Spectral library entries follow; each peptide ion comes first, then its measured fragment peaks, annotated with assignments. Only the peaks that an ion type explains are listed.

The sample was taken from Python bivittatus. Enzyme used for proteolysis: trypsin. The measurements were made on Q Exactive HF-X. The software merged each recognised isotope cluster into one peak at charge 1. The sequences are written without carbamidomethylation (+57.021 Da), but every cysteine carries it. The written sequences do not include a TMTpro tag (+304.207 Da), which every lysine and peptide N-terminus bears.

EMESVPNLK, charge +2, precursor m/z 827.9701
1654.933	63.41 "precursor"
1221.685	2.72 "y8"
1204.618	4.93 "b8"
1091.535	5.50 "b7"
1090.640	2.84 "y7"
961.601	5.62 "y6"
880.441	40.38 "b5"
874.569	5.24 "y5"
862.430	17.60 "b5-H2O"
852.446	16.08 "a5"
781.373	41.38 "b4"
775.500	100.00 "y4"
763.362	11.00 "b4-H2O"
758.473	3.87 "y4-NH3"
757.490	1.59 "y4-H2O"
753.377	4.53 "a4"
694.341	16.57 "b3"
678.448	4.28 "y3"
666.345	3.24 "a3"
565.298	7.85 "b2"
564.405	11.34 "y2"
537.303	1.59 "a2"
451.320	26.07 "y1"
434.257	20.98 "b1"
406.262	4.22 "a1"
325.187	1.67 "PNL internal"
305.214	10.27 "intact tag"
212.103	2.98 "PN internal"
P(correct): 0.99